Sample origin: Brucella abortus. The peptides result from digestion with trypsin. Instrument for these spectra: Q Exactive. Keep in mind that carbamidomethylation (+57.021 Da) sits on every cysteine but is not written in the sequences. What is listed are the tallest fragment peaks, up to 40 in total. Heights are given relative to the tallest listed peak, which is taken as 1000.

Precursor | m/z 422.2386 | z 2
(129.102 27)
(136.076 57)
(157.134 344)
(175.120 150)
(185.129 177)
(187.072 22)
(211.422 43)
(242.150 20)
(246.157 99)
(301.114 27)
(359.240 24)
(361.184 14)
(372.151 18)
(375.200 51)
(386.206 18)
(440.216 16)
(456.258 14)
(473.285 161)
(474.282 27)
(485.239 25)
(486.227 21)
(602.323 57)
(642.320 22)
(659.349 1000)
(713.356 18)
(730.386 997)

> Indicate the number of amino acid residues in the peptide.
Length: 8 residues.

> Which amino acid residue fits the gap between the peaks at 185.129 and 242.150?
Delta = 57.021; match: glycine (G) (residue mass 57.021).

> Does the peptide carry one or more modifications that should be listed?
No, nothing to report.

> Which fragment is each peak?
[(157.13, "a2"), (175.12, "y1"), (185.13, "b2"), (187.07, "internal GE"), (242.15, "b3"), (246.16, "y2"), (301.11, "internal GEN"), (359.24, "y3"), (372.15, "internal AGEN"), (456.26, "y4-NH3"), (473.29, "y4"), (485.24, "b5"), (602.32, "y5"), (642.32, "y6-NH3"), (659.35, "y6"), (713.36, "y7-NH3"), (730.39, "y7")]

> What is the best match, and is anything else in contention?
{"IAGENLAR": "99%"}